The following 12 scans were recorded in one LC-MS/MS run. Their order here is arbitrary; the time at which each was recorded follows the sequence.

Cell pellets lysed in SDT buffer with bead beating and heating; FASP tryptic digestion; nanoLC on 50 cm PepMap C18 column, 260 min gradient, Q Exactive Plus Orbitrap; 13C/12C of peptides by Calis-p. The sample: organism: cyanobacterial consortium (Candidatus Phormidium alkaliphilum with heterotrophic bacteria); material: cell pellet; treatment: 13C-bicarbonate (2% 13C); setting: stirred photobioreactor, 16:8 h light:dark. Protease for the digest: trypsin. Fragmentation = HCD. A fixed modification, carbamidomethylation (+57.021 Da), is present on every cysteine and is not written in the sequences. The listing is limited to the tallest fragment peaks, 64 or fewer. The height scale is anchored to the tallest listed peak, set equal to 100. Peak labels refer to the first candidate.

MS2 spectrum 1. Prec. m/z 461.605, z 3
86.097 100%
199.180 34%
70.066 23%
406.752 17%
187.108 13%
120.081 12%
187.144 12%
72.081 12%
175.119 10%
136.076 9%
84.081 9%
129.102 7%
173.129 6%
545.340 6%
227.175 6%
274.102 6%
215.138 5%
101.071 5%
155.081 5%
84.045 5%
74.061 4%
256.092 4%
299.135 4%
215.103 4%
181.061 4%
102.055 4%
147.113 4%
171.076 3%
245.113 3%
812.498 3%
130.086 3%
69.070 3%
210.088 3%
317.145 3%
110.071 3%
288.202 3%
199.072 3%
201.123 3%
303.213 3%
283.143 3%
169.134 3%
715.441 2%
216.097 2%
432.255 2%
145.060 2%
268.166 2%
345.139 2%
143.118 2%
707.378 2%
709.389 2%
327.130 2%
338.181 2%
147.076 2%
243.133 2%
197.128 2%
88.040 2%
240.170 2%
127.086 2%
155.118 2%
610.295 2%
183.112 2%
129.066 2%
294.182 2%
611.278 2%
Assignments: y1 +K = 147.11 | y1(2+) = 74.06 | y2 +R = 303.21 | y3 +E = 432.26 | y4 +I = 545.34 | y6 +GI = 715.44 | y7 +P = 812.50 | y7(2+) = 406.75 | b2 +LI = 227.18 | y1-H2O = 129.10 | y1-NH3 = 130.09 | a2 = 199.18 | int(GA-CO) = 101.07 | int(PG-CO) = 127.09 | int(GA) = 129.07 | int(SG) = 145.06 | int(PG) = 155.08 | int(IE-CO) = 215.14 | int(SGA) = 216.10 | int(IE) = 243.13 | int(ESG-H2O) = 256.09 | int(PGI) = 268.17 | int(ESG) = 274.10 | int(ESGA) = 345.14 | P immonium = 70.07 | E-H2O immonium = 84.05 | K-NH3 immonium = 84.08 | L/I immonium = 86.10 | E immonium = 102.06
Proposed sequence: LIESGAPGIIERK
Conf.: 0.99
Not ruled out: none found
Retention time: 83.8 min

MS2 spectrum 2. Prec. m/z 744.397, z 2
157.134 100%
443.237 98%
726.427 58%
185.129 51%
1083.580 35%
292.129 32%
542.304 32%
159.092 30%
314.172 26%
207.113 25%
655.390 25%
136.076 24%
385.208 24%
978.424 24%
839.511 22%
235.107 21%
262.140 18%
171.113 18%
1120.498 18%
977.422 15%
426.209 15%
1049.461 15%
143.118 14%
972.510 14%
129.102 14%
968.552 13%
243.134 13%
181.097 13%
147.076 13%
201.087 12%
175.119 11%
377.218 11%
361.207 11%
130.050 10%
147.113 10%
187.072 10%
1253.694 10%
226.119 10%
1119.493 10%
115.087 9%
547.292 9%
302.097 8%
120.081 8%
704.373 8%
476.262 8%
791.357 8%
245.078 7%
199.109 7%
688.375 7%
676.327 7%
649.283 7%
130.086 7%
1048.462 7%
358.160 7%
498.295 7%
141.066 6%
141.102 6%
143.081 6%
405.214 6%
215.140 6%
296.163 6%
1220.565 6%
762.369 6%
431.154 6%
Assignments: y1 +R = 175.12 | y4 +PGN = 443.24 | y5 +V = 542.30 | y6 +L = 655.39 | y7 +A = 726.43 | y8 +I = 839.51 | y9 +E = 968.55 | y10 +D = 1083.58 | y12 +GI = 1253.69 | b2 +AY = 235.11 | b3 +G = 292.13 | b4 +I = 405.21 | b6 +DE = 649.28 | b7 +I = 762.37 | y4-NH3 = 426.21 | a2 = 207.11 | a4 = 377.22 | int(GI-CO) = 143.12 | int(IA-CO) = 157.13 | int(GI) = 171.11 | int(IA) = 185.13 | int(EI-CO) = 215.14 | int(EI) = 243.13 | int(DE) = 245.08 | int(EIA-H2O) = 296.16 | int(EIA) = 314.17 | int(IDE) = 358.16 | Y immonium = 136.08
Proposed sequence: AYGIDEIALVPGNR
Conf.: 0.99
Not ruled out: none found
Retention time: 154.5 min

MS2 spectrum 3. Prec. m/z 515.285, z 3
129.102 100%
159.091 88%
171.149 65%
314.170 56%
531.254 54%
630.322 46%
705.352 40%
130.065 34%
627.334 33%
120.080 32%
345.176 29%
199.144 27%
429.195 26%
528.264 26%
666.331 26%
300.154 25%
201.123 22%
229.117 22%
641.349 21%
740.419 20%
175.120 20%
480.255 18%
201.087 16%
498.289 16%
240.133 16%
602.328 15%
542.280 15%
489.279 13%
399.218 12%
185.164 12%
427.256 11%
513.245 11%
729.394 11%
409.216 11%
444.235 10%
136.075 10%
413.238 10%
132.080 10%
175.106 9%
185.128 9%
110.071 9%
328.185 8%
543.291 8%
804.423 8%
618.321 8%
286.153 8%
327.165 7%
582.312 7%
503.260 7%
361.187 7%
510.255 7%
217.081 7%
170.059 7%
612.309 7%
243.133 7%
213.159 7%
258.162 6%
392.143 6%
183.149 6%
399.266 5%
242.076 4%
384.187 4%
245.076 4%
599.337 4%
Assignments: y2 +VG = 175.11 | y3 +W = 361.19 | y4 +K = 489.28 | y5 +E = 618.32 | y6 +S = 705.35 | y7 +V = 804.42 | b2 +VV = 199.14 | b3 +D = 314.17 | b4 +L = 427.26 | b5 +A = 498.29 | b6 +E = 627.33 | b7 +L = 740.42 | a2 = 171.15 | a6 = 599.34 | int(DLA) = 300.15 | int(SEK-H2O) = 327.17 | int(VDL) = 328.19 | int(SEK) = 345.18 | int(AELV) = 413.24 | int(DLAE) = 429.20 | int(SEKW) = 531.25 | int(EKWV) = 543.29 | W immonium = 159.09
Proposed sequence: VVDLAELVSEKWVG
Conf.: 0.99
Not ruled out: none found
Retention time: 202.2 min

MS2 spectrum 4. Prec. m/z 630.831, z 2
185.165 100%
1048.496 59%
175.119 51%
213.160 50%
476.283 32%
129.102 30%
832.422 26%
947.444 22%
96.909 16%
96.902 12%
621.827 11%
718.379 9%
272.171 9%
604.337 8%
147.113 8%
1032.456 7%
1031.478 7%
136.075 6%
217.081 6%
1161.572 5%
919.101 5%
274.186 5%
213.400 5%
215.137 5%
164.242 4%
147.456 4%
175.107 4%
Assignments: y1 +R = 175.12 | y2 +V = 274.19 | y4 +TT = 476.28 | y5 +Q = 604.34 | y6 +N = 718.38 | y7 +N = 832.42 | y8 +D = 947.44 | y9 +T = 1048.50 | y10 +L = 1161.57 | b2 +VL = 213.16 | y9-NH3 = 1031.48 | a2 = 185.17 | prec-H2O(2+) = 621.83 | int(LT) = 215.14 | int(TD) = 217.08
Proposed sequence: VLTDNNQTTVR
Conf.: 0.99
Not ruled out: none found
Retention time: 54.6 min

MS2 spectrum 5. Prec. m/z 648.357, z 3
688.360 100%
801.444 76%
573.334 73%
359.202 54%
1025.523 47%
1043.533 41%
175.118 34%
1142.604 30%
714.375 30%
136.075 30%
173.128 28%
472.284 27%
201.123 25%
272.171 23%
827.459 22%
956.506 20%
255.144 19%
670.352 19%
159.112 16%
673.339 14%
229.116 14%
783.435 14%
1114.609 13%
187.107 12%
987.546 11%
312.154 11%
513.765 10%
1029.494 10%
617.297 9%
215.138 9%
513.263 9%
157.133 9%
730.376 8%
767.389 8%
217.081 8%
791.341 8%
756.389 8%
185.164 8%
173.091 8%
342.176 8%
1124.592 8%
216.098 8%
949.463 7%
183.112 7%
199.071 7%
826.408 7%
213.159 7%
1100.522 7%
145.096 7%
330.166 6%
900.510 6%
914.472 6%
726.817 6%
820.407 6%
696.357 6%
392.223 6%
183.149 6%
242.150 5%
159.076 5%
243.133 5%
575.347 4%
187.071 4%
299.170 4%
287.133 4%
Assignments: y1 +R = 175.12 | y2 +P = 272.17 | y3 +S = 359.20 | y4 +L = 472.28 | y5 +T = 573.33 | y6 +D = 688.36 | y7 +L = 801.44 | y8 +V = 900.51 | y9 +S = 987.55 | b2 +SL = 201.12 | b6 = 714.38 | b7 +L = 827.46 | b8 +E = 956.51 | b9 +S = 1043.53 | b10 +V = 1142.60 | y2-NH3 = 255.14 | y3-NH3 = 342.18 | y6-H2O = 670.35 | y7-H2O = 783.44 | y7-H2O(2+) = 392.22 | b2-H2O = 183.11 | b9-H2O = 1025.52 | b9-H2O(2+) = 513.26 | b10-H2O = 1124.59 | a2 = 173.13 | a10 = 1114.61 | int(SV-CO) = 159.11 | int(VL-CO) = 185.16 | int(SV) = 187.11 | int(ES-H2O) = 199.07 | int(VL) = 213.16 | int(TL) = 215.14 | int(ES) = 217.08 | int(DL) = 229.12 | int(LE) = 243.13 | int(LES-H2O) = 312.15 | int(LES) = 330.17 | b9-H2O(2+) M+1 = 513.77
Proposed sequence: SLLREDLESVLDTLSPR
Conf.: 0.90
Not ruled out: none found
Retention time: 223.0 min

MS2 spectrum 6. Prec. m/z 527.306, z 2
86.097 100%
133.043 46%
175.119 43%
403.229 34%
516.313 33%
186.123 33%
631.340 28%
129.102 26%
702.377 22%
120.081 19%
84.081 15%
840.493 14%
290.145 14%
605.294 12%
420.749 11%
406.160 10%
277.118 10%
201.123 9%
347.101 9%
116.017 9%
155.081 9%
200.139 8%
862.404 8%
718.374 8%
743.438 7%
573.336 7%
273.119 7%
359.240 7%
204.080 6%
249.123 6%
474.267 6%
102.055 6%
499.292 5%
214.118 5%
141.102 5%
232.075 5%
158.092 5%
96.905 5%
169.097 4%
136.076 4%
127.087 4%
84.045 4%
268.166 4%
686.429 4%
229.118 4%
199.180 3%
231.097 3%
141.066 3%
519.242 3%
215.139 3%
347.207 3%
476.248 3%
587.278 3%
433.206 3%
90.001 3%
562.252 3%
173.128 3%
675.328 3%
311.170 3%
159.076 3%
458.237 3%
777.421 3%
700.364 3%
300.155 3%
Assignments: y1 +R = 175.12 | y3 +IA = 359.24 | y4 +D = 474.27 | y5 +V = 573.34 | y7 +GL = 743.44 | y8 +P = 840.49 | y8(2+) = 420.75 | b2 +NV = 214.12 | b3 +P = 311.17 | y1-NH3 = 158.09 | a2 = 186.12 | int(PGL) = 268.17 | int(DIA) = 300.16 | L/I immonium = 86.10
Proposed sequence: NVPGLVDIAR
Conf.: 0.99
Not ruled out: none found
Retention time: 122.1 min

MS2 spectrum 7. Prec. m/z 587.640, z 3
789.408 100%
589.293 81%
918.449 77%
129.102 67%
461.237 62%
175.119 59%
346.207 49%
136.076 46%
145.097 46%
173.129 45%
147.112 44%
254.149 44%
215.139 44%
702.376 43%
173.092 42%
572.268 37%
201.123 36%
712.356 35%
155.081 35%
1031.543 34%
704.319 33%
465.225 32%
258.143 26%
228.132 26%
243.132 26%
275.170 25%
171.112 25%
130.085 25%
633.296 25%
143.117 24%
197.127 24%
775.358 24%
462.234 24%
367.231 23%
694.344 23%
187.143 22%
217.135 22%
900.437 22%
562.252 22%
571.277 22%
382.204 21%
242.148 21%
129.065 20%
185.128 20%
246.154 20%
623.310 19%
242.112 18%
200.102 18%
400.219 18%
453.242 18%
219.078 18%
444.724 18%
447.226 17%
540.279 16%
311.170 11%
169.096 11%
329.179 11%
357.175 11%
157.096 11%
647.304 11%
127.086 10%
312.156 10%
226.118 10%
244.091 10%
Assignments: y1 +K = 147.11 | y2 +Q = 275.17 | y3 +A = 346.21 | y4 +D = 461.24 | y5 +Q = 589.29 | y6 +L = 702.38 | y7 +S = 789.41 | y8 +E = 918.45 | y9 +L = 1031.54 | b2 +AT = 173.09 | b4 +VG = 329.18 | b5 +A = 400.22 | y1-H2O = 129.10 | y1-NH3 = 130.09 | y2-NH3 = 258.14 | y5-H2O = 571.28 | y5-NH3 = 572.27 | y8-H2O = 900.44 | b2-H2O = 155.08 | b3-H2O = 254.15 | b4-H2O = 311.17 | b5-H2O = 382.20 | b6-H2O = 453.24 | b7-H2O = 540.28 | b9-H2O = 712.36 | a2 = 145.10 | int(GA) = 129.07 | int(VG) = 157.10 | int(TV-CO) = 173.13 | int(AL) = 185.13 | int(AQ) = 200.10 | int(TV) = 201.12 | int(LE-CO) = 215.14 | int(VGA) = 228.13 | int(LQ) = 242.15 | int(LE) = 243.13 | int(QD) = 244.09 | int(LQD) = 357.18
Proposed sequence: ATVGAASTALESLQDAQK
Conf.: 0.99
Not ruled out: none found
Retention time: 123.9 min

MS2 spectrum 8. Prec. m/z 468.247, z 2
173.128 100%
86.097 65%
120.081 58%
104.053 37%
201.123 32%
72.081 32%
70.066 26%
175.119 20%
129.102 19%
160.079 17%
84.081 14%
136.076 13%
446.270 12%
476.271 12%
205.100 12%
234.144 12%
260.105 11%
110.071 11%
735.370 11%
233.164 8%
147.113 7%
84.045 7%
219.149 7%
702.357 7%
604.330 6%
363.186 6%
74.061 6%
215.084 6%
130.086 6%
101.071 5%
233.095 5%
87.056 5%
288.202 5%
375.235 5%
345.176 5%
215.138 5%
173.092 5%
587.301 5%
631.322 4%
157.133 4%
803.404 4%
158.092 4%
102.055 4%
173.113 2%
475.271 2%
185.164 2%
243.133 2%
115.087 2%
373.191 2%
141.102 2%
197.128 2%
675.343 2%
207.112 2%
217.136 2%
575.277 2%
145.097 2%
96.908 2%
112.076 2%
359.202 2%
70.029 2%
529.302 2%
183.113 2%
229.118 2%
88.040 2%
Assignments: y1 +K = 147.11 | y2 +S = 234.14 | y3 +E = 363.19 | y4 +L = 476.27 | y5 +Q = 604.33 | y6 +M = 735.37 | b2 +SL = 201.12 | y1-H2O = 129.10 | y1-NH3 = 130.09 | y3-H2O = 345.18 | y5-NH3 = 587.30 | b2-H2O = 183.11 | a2 = 173.13 | int(LE-CO) = 215.14 | int(LE) = 243.13 | int(MQ) = 260.11 | int(LMQ) = 373.19 | E-H2O immonium = 84.05 | K-NH3 immonium = 84.08 | L/I immonium = 86.10 | Q immonium = 101.07 | E immonium = 102.06 | M immonium = 104.05
Proposed sequence: SLMQLESK
Conf.: 0.99
Not ruled out: none found
Retention time: 81.5 min

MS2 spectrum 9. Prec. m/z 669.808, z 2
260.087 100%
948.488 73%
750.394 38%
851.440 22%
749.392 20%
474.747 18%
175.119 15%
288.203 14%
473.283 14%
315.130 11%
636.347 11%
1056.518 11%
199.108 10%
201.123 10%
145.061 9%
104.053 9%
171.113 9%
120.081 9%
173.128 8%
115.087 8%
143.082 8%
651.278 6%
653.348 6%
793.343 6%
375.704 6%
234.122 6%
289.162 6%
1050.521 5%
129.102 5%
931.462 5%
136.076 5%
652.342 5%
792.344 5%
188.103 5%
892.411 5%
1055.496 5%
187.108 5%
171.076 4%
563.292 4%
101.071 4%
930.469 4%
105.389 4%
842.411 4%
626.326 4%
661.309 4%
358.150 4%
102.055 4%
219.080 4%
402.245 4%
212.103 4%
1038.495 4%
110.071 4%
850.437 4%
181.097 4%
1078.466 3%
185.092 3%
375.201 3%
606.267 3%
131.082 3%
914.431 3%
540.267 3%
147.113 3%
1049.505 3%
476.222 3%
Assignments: y1 +R = 175.12 | y2 +L = 288.20 | y3 +N = 402.25 | y4 +A = 473.28 | y5 +Y = 636.35 | y6 +N = 750.39 | y7 +T = 851.44 | y8 +P = 948.49 | y8(2+) = 474.75 | y9(2+) +M = 540.27 | b2 +SG = 145.06 | b3 +D = 260.09 | y8-H2O = 930.47 | y8-NH3 = 931.46 | int(PT-CO) = 171.11 | int(PT-H2O) = 181.10 | int(PT) = 199.11 | M immonium = 104.05 | Y immonium = 136.08
Proposed sequence: SGDMPTNYANLR
Conf.: 0.99
Not ruled out: none found
Retention time: 92.4 min

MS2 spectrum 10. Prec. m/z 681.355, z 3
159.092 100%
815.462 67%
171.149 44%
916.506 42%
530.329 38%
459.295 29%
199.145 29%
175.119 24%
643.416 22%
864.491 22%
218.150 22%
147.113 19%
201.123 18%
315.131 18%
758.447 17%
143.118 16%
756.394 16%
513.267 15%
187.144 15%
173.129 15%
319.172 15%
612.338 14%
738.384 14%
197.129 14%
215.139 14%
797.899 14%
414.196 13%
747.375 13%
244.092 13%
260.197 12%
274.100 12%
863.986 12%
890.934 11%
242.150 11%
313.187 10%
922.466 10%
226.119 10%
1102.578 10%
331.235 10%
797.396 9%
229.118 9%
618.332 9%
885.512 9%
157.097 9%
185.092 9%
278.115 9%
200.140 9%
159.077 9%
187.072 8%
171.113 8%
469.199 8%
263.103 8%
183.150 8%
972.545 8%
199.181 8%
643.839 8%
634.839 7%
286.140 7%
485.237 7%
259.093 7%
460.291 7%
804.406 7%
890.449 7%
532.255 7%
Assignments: y1 +K = 147.11 | y2 +A = 218.15 | y3 +I = 331.24 | y5 +GA = 459.30 | y6 +A = 530.33 | y7 +I = 643.42 | y8 +D = 758.45 | y9 +G = 815.46 | y10 +T = 916.51 | y11 +W = 1102.58 | y13(2+) +PS = 643.84 | y19(2+) = 922.47 | b2 +VV = 199.15 | b5 +ADQ = 513.27 | b6 +V = 612.34 | b8 +GS = 756.39 | y2-H2O = 200.14 | y2-NH3 = 201.12 | y13-H2O(2+) = 634.84 | b8-H2O = 738.38 | a2 = 171.15 | int(VA-CO) = 143.12 | int(VG) = 157.10 | int(TG) = 159.08 | int(VA) = 171.11 | int(SP) = 185.09 | int(AD) = 187.07 | int(DI) = 229.12 | int(IAG) = 242.15 | int(DQ) = 244.09 | int(VAD) = 286.14 | int(IAGA) = 313.19 | int(ADQ) = 315.13 | int(VADQ) = 414.20 | W immonium = 159.09
Proposed sequence: VVADQVGSPSWTGDIAGAIAK
Conf.: 0.99
Not ruled out: none found
Retention time: 159.6 min

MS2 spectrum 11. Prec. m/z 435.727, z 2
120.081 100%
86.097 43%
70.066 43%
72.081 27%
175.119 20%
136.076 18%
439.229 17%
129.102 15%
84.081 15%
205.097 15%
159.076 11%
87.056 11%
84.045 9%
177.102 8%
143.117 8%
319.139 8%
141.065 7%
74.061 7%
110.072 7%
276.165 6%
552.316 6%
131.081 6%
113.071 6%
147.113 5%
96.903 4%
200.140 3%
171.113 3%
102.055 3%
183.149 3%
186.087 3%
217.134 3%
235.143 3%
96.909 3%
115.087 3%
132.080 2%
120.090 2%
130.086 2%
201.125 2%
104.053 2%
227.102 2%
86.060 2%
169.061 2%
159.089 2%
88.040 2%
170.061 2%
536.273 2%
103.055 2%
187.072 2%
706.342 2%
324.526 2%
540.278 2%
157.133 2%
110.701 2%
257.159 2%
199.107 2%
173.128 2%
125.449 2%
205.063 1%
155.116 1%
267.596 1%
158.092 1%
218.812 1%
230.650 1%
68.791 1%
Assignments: y1 +R = 175.12 | y2 +T = 276.17 | y3 +Y = 439.23 | y4 +I = 552.32 | b2 +FG = 205.10 | b3 +N = 319.14 | y1-NH3 = 158.09 | y6-NH3 = 706.34 | a2 = 177.10 | T immonium = 74.06 | L/I immonium = 86.10 | N immonium = 87.06 | F immonium = 120.08 | Y immonium = 136.08
Proposed sequence: FGNIYTR
Conf.: 0.95
Not ruled out: none found
Retention time: 74.5 min

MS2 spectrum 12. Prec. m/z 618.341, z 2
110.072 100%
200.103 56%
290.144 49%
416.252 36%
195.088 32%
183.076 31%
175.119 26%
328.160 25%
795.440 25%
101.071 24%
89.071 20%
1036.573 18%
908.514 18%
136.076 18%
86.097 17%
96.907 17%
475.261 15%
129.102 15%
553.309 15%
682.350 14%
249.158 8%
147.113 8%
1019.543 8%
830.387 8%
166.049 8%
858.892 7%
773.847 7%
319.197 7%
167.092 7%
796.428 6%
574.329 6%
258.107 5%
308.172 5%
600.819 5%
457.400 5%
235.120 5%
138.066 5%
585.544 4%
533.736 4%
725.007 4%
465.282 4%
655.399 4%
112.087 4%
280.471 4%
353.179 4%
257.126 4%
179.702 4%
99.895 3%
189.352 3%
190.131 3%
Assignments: y1 +K = 147.11 | y3 +TA = 319.20 | y4 +P = 416.25 | y5 +H = 553.31 | y6 +E = 682.35 | y7 +L = 795.44 | y8 +L = 908.51 | y9 +Q = 1036.57 | b2 +AQ = 200.10 | b3 +Q = 328.16 | y1-H2O = 129.10 | y9-NH3 = 1019.54 | b2-NH3 = 183.08 | int(HP) = 235.12 | int(QQ) = 257.13 | L/I immonium = 86.10 | Q immonium = 101.07 | H immonium = 110.07
Proposed sequence: AQQLLEHPTAK
Conf.: 0.99
Not ruled out: none found
Retention time: 48.9 min